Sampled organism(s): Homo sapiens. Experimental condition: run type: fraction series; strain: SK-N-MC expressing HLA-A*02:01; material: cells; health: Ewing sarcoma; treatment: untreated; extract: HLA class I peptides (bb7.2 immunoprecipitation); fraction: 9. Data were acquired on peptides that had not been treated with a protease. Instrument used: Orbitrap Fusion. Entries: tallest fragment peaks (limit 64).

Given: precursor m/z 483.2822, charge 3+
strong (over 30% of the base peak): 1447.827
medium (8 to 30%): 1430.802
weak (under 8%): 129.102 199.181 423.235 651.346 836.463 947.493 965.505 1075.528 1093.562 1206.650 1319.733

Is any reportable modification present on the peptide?
No, there is none to report.

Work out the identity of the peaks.
423.235 (y(3)) | 651.346 (y(5)) | 836.463 (y(7)) | 947.493 (y(8)-18) | 965.505 (y(8)) | 1093.562 (y(9)) | 1206.650 (y(10)) | 1319.733 (y(11)) | 1447.827 (prec)

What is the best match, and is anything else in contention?
KLIQEGKLDRTF
Est. probability: 99%